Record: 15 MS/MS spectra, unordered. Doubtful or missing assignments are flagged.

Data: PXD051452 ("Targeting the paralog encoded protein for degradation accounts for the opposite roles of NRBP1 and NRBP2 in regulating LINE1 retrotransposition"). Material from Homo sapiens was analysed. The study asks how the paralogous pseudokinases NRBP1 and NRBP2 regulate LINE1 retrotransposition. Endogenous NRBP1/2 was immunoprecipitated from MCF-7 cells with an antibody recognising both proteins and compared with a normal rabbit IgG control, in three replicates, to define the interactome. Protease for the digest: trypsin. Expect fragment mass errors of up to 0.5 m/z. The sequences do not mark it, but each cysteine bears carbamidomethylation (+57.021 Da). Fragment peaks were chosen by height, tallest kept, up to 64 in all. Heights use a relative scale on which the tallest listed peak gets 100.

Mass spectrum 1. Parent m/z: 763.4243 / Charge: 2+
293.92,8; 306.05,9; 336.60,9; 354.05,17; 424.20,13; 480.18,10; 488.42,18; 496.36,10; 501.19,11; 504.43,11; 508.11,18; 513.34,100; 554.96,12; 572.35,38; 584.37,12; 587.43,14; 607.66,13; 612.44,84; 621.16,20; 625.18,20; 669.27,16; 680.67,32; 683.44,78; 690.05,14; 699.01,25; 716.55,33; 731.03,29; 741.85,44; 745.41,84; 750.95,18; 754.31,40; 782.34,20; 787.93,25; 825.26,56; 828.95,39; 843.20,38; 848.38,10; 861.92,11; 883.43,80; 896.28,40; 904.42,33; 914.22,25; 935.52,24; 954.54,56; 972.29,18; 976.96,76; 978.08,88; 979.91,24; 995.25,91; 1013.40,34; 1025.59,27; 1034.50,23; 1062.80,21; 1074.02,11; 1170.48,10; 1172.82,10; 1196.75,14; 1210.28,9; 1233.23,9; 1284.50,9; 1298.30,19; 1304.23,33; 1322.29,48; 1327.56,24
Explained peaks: [(354.05, "b2"), (501.19, "b3"), (513.34, "y5"), (572.35, "b4"), (612.44, "y6"), (625.18, "b5-H2O"), (683.44, "y7"), (754.31, "prec-H2O++"), (782.34, "y8"), (825.26, "b7-H2O"), (843.20, "b7"), (883.43, "y9"), (896.28, "b8-H2O"), (914.22, "b8"), (954.54, "y10"), (1013.40, "b9"), (1025.59, "y11"), (1172.82, "y12")]
Peptide call: YW(kyn)FAATVAVPLVGK
Estimated probability: 0.90
Calculated mass: 1524.8341 Da | Matched intensity: 40% | From protein: Derlin-1 (DERL1, Q9BUN8) | Neutral mass: 1524.834 Da | Order not fixed by the main ion series: Y1-W2, P10-K14

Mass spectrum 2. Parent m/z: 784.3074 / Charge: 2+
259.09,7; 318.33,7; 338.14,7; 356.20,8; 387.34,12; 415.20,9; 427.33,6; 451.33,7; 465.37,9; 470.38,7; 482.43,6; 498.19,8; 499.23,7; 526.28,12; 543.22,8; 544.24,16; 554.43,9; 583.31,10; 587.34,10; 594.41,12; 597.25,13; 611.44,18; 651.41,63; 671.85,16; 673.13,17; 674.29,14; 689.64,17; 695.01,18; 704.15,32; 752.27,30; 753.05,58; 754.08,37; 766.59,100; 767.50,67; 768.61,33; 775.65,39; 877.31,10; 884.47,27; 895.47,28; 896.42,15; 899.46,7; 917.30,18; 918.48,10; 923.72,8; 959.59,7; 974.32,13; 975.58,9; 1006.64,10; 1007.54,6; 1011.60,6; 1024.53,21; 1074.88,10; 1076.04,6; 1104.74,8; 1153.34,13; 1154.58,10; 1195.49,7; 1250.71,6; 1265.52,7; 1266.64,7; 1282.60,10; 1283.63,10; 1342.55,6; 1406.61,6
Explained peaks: [(318.33, "y2"), (387.34, "a4"), (415.20, "b4"), (465.37, "y3"), (526.28, "b5-H2O"), (544.24, "b5"), (594.41, "y4"), (651.41, "y5"), (673.13, "b6"), (704.15, "b12++"), (766.59, "y6"), (775.65, "prec-H2O++"), (877.31, "y7-H2O"), (895.47, "y7"), (896.42, "y7 13C"), (899.46, "b8-H2O"), (917.30, "b8"), (918.48, "b8 13C"), (974.32, "b9"), (1024.53, "y8"), (1153.34, "y9"), (1265.52, "y10-NH3"), (1266.64, "y10-NH3 13C"), (1282.60, "y10"), (1406.61, "b12")]
Peptide call: GVEEEEEDGEM(ox)RE(me)
Estimated probability: 0.80
Other contenders: GVEEEEEDGE(me)M(ox)RE (prob. 0.05); none of these (prob. 0.15)
Localization is not certain.
From protein: Small nuclear ribonucleoprotein F (SNRPF, P62306) | Neutral mass: 1566.600 Da

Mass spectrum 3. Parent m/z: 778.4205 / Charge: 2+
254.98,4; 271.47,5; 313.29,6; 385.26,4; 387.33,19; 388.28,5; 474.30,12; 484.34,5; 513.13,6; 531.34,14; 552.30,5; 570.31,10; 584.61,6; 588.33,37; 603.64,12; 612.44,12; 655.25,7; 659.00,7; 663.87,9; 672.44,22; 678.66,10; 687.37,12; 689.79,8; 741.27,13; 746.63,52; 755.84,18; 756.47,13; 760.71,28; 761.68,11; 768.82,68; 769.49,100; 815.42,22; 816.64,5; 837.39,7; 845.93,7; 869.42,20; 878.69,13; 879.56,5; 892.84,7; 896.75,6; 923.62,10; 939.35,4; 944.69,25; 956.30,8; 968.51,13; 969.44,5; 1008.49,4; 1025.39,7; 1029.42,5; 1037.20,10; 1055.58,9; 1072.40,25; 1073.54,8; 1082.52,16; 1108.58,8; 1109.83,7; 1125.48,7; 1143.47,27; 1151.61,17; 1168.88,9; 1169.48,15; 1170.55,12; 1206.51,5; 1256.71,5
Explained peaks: [(385.26, "a4"), (387.33, "y3"), (388.28, "y3 13C"), (474.30, "y4"), (484.34, "b5"), (513.13, "y5-H2O"), (531.34, "y5"), (570.31, "y6-H2O"), (588.33, "y6"), (612.44, "b6"), (672.44, "y13++"), (687.37, "y7"), (741.27, "b7"), (769.49, "prec-H2O++"), (815.42, "y8"), (869.42, "b8"), (944.69, "y9"), (968.51, "b9"), (969.44, "b9 13C"), (1008.49, "b10-NH3"), (1025.39, "b10"), (1055.58, "y10-NH3"), (1072.40, "y10"), (1073.54, "y10 13C"), (1082.52, "b11"), (1125.48, "y11-H2O"), (1143.47, "y11"), (1151.61, "b12-H2O"), (1169.48, "b12"), (1170.55, "b12 13C"), (1256.71, "y12")]
Peptide call: VLSLAQEQVGGSPE(me)K
Estimated probability: 0.85
Other contenders: none of these (prob. 0.15)
Calculated mass: 1554.8253 Da | Matched intensity: 57% | Neutral mass: 1554.826 Da | Order not fixed by the main ion series: V1-L2, P13-K15

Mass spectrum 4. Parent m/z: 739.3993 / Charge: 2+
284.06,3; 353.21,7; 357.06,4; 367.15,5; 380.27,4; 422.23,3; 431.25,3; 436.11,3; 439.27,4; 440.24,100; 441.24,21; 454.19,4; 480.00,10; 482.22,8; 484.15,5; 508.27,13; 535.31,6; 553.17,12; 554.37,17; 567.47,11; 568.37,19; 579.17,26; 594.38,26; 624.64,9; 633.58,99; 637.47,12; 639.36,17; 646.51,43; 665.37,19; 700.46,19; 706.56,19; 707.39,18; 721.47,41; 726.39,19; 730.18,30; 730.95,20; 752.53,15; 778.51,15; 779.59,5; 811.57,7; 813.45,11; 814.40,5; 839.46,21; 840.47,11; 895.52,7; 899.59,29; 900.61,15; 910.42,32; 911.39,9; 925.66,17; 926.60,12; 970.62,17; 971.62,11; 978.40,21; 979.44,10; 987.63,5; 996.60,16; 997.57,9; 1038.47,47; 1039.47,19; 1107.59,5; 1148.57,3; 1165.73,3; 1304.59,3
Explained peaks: [(353.21, "b4-H2O"), (422.23, "y4-H2O"), (440.24, "y4"), (441.24, "y4 13C"), (508.27, "b5"), (554.37, "y10++"), (568.37, "y5"), (579.17, "b6"), (633.58, "y12++"), (639.36, "y6"), (726.39, "b7"), (730.18, "prec-H2O++"), (752.53, "y7"), (839.46, "b8"), (840.47, "b8 13C"), (899.59, "y8"), (900.61, "y8 13C"), (910.42, "b9"), (911.39, "b9 13C"), (970.62, "y9"), (971.62, "y9 13C"), (1038.47, "b10"), (1039.47, "b10 13C")]
Peptide call: (+26)-ADTGHAFLAKPPAR
Estimated probability: 0.70
Other contenders: none of these (prob. 0.30)
Neutral mass: 1476.784 Da

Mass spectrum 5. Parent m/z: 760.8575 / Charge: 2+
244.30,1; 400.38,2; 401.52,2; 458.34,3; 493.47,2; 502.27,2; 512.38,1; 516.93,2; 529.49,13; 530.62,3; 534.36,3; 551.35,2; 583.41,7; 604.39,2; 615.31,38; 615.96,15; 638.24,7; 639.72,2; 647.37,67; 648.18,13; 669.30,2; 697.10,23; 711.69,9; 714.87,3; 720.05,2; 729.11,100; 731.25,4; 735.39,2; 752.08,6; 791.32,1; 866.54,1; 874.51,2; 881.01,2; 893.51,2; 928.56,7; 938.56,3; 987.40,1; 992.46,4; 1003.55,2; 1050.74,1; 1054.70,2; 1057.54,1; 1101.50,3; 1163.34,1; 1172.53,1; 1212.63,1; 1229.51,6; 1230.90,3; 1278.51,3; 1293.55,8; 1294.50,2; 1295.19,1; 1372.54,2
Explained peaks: [(400.38, "y3"), (529.49, "y4"), (530.62, "y4 13C"), (534.36, "y8++"), (583.41, "b5"), (647.37, "y10++"), (711.69, "y11++"), (752.08, "prec-H2O++"), (938.56, "y7"), (992.46, "b8"), (1293.55, "y10"), (1294.50, "y10 13C")]
Peptide call: VKPEEM(diox)MDERPK
Estimated probability: 0.60
Other contenders: VKPEEMM(diox)DERPK (prob. 0.30)
Localization is not certain.
From protein: Apoptotic chromatin condensation inducer in the nucleus (ACIN1, Q9UKV3) | Neutral mass: 1519.700 Da

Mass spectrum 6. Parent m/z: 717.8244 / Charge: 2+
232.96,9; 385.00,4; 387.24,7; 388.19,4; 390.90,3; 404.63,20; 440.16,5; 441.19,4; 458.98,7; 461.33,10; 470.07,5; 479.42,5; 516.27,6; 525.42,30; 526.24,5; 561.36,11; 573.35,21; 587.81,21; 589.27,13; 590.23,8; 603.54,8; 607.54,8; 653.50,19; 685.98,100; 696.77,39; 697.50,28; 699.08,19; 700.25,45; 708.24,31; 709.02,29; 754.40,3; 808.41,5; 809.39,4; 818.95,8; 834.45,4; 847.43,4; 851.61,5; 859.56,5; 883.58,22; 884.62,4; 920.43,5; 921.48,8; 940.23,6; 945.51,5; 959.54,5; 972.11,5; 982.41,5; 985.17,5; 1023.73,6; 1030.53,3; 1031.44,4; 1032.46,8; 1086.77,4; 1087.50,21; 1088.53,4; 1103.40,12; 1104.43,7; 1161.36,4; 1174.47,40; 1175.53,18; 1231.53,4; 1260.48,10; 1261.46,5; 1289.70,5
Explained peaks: [(232.96, "a2"), (387.24, "y3"), (516.27, "y4"), (573.35, "y5"), (587.81, "y10++"), (1030.53, "y8"), (1087.50, "y9"), (1088.53, "y9 13C"), (1161.36, "b10"), (1174.47, "y10"), (1175.53, "y10 13C"), (1260.48, "b11"), (1261.46, "b11 13C")]
Peptide call: M(ox)ISGMYM(diox)GELVR
Estimated probability: 0.80
Other contenders: M(ox)ISGM(diox)YMGELVR (prob. 0.10)
Localization is not certain.
From protein: Hexokinase-2 (HK2, P52789) | Neutral mass: 1433.634 Da

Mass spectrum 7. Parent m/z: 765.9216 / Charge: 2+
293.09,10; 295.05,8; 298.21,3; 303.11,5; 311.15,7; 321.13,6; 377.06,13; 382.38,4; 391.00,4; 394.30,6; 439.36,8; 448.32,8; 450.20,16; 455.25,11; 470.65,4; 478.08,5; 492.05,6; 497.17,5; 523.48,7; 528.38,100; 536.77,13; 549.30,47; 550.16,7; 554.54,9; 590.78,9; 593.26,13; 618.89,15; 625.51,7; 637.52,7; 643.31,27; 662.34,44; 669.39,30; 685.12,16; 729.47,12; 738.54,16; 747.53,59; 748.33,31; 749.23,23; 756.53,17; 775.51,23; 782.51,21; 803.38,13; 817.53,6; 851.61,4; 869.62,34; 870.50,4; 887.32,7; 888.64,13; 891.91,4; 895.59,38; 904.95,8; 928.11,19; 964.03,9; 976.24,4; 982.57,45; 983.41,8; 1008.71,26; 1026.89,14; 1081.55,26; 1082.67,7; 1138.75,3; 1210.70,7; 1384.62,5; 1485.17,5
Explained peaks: [(293.09, "a2"), (303.11, "b2-H2O"), (321.13, "b2"), (450.20, "b3"), (492.05, "y8++"), (528.38, "y4"), (549.30, "b4"), (550.16, "b4 13C"), (643.31, "y5"), (662.34, "b5"), (756.53, "y6"), (775.51, "b6"), (851.61, "y7-H2O"), (869.62, "y7"), (888.64, "b7"), (982.57, "y8"), (983.41, "y8 13C"), (1081.55, "y9"), (1210.70, "y10"), (1384.62, "b11")]
Peptide call: (+26)-FFEVILIDPFHK
Estimated probability: 0.90
Calculated mass: 1529.8282 Da | Matched intensity: 45% | From protein: Large ribosomal subunit protein eL15 (RPL15, P61313) | Neutral mass: 1529.829 Da | Order not fixed by the main ion series: F1-F2, P9-H11

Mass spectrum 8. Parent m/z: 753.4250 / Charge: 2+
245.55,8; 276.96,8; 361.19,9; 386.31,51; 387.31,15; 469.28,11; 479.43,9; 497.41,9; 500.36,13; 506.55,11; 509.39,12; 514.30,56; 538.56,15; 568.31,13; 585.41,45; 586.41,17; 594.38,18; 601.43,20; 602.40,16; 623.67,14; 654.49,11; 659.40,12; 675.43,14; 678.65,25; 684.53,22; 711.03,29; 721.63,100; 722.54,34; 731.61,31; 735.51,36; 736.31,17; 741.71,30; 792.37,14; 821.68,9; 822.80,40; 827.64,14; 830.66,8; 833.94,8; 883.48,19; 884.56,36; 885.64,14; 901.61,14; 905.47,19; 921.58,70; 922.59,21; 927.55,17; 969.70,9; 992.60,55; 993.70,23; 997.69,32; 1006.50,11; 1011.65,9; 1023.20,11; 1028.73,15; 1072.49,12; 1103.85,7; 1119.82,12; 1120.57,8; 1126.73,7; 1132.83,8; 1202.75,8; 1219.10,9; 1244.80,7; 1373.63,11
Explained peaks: [(386.31, "y3"), (387.31, "y3 13C"), (506.55, "y10++"), (514.30, "y4"), (568.31, "y5-NH3"), (585.41, "y5"), (586.41, "y5 13C"), (684.53, "y6"), (883.48, "y9"), (921.58, "b9"), (922.59, "b9 13C"), (992.60, "b10"), (993.70, "b10 13C"), (1011.65, "y10"), (1103.85, "b11-NH3")]
Peptide call: (+26)-LLLEQGAAVAQPNR
Estimated probability: 0.40
Other contenders: none of these (prob. 0.60)
Neutral mass: 1504.835 Da

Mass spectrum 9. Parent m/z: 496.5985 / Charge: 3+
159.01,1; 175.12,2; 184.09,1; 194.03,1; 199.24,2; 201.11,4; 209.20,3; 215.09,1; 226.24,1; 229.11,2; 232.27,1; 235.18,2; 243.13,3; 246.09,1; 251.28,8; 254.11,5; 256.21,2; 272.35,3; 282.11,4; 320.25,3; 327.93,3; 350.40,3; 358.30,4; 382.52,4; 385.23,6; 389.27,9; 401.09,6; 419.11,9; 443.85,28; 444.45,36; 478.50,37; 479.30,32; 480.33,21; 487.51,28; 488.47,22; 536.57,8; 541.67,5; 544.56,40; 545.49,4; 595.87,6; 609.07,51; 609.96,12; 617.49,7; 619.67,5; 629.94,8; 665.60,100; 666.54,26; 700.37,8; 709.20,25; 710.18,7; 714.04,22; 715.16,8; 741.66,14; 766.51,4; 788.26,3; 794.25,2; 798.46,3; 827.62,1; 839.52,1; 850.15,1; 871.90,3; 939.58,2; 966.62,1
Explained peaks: [(254.11, "b3-H2O"), (272.35, "b3"), (358.30, "b7++"), (389.27, "y3"), (443.85, "y7++"), (478.50, "y8-H2O++"), (487.51, "y8++"), (544.56, "y9++"), (609.07, "y10++"), (617.49, "y5"), (665.60, "y11++"), (700.37, "y12-NH3++ or y12-H2O++"), (709.20, "y12++")]
Peptide call: ASLENSLREVE(me)AR
Estimated probability: 0.90
Calculated mass: 1486.7740 Da | Matched intensity: 51% | From protein: Keratin, type I cytoskeletal 18 (KRT18, P05783) | Neutral mass: 1486.774 Da | Order not fixed by the main ion series: E9-V10, E11-R13

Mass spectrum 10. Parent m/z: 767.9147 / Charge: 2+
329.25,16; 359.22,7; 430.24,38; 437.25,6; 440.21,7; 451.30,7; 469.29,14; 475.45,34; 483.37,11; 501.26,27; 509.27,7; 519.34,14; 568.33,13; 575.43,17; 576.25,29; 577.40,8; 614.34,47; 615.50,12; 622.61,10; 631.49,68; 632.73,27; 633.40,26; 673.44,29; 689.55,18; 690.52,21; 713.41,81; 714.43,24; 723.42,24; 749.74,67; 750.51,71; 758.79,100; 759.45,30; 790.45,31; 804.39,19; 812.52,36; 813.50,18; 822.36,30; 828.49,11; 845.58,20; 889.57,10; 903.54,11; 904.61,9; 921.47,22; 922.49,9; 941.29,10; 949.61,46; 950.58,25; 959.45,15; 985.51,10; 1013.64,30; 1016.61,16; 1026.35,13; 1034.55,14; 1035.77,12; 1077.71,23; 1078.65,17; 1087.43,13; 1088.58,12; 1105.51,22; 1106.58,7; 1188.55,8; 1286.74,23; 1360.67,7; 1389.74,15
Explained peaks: [(329.25, "y3"), (430.24, "y4"), (475.45, "y9++"), (501.26, "y5"), (568.33, "b5-H2O"), (575.43, "y11++"), (614.34, "y6"), (615.50, "y6 13C"), (690.52, "y13++"), (713.41, "y7"), (714.43, "y7 13C"), (723.42, "b6"), (758.79, "prec-H2O++"), (804.39, "b7-H2O"), (812.52, "y8"), (813.50, "y8 13C"), (822.36, "b7"), (903.54, "b8-H2O"), (921.47, "b8"), (922.49, "b8 13C"), (949.61, "y9"), (950.58, "y9 13C"), (1016.61, "b9-H2O"), (1034.55, "b9"), (1105.51, "b10"), (1106.58, "b10 13C"), (1188.55, "b11-H2O"), (1360.67, "b13")]
Peptide call: (ac)-LDDTVHVVIATPGR
Estimated probability: 0.90
Calculated mass: 1533.8151 Da | Matched intensity: 50% | From protein: Probable ATP-dependent RNA helicase DDX6 (DDX6, P26196) | Neutral mass: 1533.815 Da | Order not fixed by the main ion series: T4-V5, P12-G13

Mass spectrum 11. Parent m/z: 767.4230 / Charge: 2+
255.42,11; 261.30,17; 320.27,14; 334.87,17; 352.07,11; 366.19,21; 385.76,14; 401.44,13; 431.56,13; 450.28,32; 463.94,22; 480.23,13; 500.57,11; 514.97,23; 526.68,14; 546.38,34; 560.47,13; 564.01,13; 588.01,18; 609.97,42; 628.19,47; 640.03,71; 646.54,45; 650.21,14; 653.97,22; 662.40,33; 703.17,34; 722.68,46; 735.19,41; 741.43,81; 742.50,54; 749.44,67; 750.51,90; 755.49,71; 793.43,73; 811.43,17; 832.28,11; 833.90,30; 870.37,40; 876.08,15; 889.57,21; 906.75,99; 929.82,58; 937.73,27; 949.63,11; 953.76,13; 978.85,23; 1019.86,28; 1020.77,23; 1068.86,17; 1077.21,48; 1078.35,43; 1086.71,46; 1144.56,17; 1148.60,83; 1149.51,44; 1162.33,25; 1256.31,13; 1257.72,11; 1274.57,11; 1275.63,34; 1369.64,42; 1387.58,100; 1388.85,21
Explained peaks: [(514.97, "b4"), (628.19, "b5"), (646.54, "y6"), (741.43, "b6"), (793.43, "y7"), (889.57, "y8-NH3"), (906.75, "y8"), (1148.60, "y10"), (1149.51, "y10 13C"), (1274.57, "b11"), (1387.58, "b12")]
Peptide call: (ac)-ETIEILFSEGLIK
Estimated probability: 0.80
Other contenders: none of these (prob. 0.20)
Neutral mass: 1532.831 Da

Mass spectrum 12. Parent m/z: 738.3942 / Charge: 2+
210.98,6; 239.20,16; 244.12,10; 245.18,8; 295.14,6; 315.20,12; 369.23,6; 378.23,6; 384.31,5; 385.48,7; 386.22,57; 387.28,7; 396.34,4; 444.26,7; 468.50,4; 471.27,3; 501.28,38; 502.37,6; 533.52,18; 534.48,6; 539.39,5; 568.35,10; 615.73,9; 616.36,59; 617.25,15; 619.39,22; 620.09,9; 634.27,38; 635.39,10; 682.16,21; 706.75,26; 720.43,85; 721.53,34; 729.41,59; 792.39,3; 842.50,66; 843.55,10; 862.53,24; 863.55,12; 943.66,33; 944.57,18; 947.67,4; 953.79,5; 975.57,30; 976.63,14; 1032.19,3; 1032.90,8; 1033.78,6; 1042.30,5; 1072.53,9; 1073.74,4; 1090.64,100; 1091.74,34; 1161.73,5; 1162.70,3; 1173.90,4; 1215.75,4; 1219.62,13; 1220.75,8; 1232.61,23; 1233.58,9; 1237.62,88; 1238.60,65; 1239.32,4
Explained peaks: [(239.20, "b2"), (244.12, "y2"), (315.20, "y3"), (369.23, "b3-NH3"), (386.22, "b3"), (387.28, "b3 13C"), (444.26, "y4"), (501.28, "y5"), (502.37, "y5 13C"), (616.36, "b5-H2O"), (617.25, "b5-H2O 13C"), (619.39, "y11++"), (634.27, "b5"), (635.39, "b5 13C"), (842.50, "y8"), (843.55, "y8 13C"), (862.53, "b7"), (863.55, "b7 13C"), (943.66, "y9"), (944.57, "y9 13C"), (975.57, "b8"), (976.63, "b8 13C"), (1072.53, "y10-H2O"), (1090.64, "y10"), (1091.74, "y10 13C"), (1161.73, "b10"), (1162.70, "b10 13C"), (1219.62, "y11-H2O"), (1220.75, "y11-H2O 13C"), (1232.61, "b11"), (1233.58, "b11 13C"), (1237.62, "y11"), (1238.60, "y11 13C")]
Peptide call: (+26)-IVM(ox)FTIDIGEAPK
Estimated probability: 0.85
Other contenders: none of these (prob. 0.15)
Calculated mass: 1474.7742 Da | Matched intensity: 69% | From protein: Transmembrane emp24 domain-containing protein 2 (TMED2, Q15363) | Neutral mass: 1474.774 Da | Order not fixed by the main ion series: I1-V2, I6-D7, P12-K13

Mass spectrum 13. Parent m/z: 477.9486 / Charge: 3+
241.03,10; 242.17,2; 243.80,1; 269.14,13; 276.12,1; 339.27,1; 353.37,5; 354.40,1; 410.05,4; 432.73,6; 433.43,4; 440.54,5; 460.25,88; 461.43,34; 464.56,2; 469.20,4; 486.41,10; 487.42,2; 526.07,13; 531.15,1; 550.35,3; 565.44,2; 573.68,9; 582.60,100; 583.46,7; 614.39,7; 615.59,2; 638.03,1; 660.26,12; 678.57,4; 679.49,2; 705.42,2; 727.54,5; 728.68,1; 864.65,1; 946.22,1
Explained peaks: [(241.03, "a2"), (269.14, "b2"), (353.37, "b6++"), (410.05, "b7++"), (432.73, "y7++"), (469.20, "b4"), (486.41, "y4"), (487.42, "y4 13C"), (526.07, "y9++"), (550.35, "b5-H2O"), (573.68, "y10-H2O++ or y10-NH3++"), (582.60, "y10++"), (614.39, "y5"), (615.59, "y5 13C"), (705.42, "b6"), (727.54, "y6"), (728.68, "y6 13C")]
Peptide call: (+26)-LELSVHLQPITR
Estimated probability: 0.70
Other contenders: none of these (prob. 0.30)
Neutral mass: 1430.824 Da

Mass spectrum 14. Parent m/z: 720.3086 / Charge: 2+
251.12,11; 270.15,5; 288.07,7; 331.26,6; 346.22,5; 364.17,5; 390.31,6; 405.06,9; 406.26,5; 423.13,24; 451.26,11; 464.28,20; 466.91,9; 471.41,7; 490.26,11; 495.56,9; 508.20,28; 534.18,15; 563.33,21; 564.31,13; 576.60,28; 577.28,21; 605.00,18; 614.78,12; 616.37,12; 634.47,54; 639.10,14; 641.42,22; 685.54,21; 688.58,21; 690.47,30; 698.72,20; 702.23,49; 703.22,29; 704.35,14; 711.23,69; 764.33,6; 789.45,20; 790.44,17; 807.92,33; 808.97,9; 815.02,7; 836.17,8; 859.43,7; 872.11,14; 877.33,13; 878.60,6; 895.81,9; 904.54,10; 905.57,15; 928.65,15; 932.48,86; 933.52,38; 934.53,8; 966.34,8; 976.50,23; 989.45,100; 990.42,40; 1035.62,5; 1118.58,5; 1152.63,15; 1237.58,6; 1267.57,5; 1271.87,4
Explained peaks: [(270.15, "b3-H2O"), (288.07, "b3"), (451.26, "b4"), (464.28, "y3"), (466.91, "y7++"), (490.26, "b5-H2O"), (495.56, "y8++"), (508.20, "b5"), (563.33, "y4"), (634.47, "y10++"), (711.23, "prec-H2O++"), (859.43, "b8-H2O"), (877.33, "b8"), (932.48, "y7"), (933.52, "y7 13C"), (976.50, "b9"), (989.45, "y8"), (990.42, "y8 13C"), (1118.58, "b10-H2O"), (1152.63, "y9"), (1237.58, "a11"), (1267.57, "y10")]
Peptide call: ATDYGPEE(me)VCER
Estimated probability: 0.50
Other contenders: ATDYGPE(me)EVCER (prob. 0.40)
Localization is not certain.
From protein: TSC22 domain family protein 2 (TSC22D2, O75157) | Neutral mass: 1438.603 Da

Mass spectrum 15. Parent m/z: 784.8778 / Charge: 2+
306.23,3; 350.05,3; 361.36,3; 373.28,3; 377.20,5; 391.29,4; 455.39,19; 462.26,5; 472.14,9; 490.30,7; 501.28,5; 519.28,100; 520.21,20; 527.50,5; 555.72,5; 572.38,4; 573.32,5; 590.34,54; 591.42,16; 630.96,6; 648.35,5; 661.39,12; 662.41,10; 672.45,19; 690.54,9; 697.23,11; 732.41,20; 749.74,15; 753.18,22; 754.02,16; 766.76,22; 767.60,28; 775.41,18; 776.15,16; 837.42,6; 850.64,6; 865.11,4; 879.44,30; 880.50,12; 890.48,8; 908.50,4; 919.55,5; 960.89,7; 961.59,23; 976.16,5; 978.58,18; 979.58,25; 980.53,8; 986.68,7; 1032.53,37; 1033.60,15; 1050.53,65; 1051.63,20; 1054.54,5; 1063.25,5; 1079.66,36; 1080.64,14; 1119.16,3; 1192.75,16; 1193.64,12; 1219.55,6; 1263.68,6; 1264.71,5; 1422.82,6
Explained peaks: [(306.23, "b3"), (377.20, "b4"), (462.26, "a5"), (490.30, "b5"), (573.32, "b6-H2O"), (591.42, "b6"), (672.45, "b7-H2O"), (690.54, "b7"), (776.15, "prec-H2O++"), (879.44, "y9"), (880.50, "y9 13C"), (961.59, "y10-NH3"), (978.58, "y10"), (1079.66, "y11"), (1080.64, "y11 13C"), (1192.75, "y12"), (1193.64, "y12 13C"), (1422.82, "b15")]
Peptide call: SM(ox)AALTVM(diox)AAAPAGMK
Estimated probability: 0.35
Other contenders: none of these (prob. 0.65)
Neutral mass: 1567.741 Da